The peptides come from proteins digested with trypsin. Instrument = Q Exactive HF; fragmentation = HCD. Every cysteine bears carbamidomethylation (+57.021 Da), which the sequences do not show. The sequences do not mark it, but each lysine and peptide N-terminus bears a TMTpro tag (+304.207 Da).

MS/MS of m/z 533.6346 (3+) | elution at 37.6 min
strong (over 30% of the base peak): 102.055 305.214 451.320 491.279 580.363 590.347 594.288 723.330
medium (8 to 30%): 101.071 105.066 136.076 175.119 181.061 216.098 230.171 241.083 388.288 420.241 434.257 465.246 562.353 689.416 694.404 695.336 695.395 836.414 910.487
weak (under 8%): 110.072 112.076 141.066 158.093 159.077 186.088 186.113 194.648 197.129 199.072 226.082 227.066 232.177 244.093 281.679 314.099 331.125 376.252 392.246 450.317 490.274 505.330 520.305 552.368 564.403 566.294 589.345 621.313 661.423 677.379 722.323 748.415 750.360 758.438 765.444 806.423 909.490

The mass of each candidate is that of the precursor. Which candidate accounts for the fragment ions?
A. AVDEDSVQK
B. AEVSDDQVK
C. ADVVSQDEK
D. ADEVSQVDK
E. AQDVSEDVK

C
For the b and y ions, the match counts are 3 for A, 3 for B, 8 for C, 4 for D and 2 for E.

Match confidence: secure
Annotated peaks:
imm(Q) 101.071
imm(E) 102.055
internal SQ 216.098
internal QD 244.093
y2-18^2+ 281.679
intact tag 305.214
internal SQD 331.125
b1 376.252
y1 451.320
b2 491.279
a3 562.353
y2 580.363
b3 590.347
a4 661.423
y3-18 677.379
b4 689.416
y3 695.395
b5-18 758.438
y4-17 806.423
y5 910.487
Probably co-isolated: CEEIANEK [z=3] - b2 594.288, y3 694.404, b3 723.330, y4 765.444, b4 836.414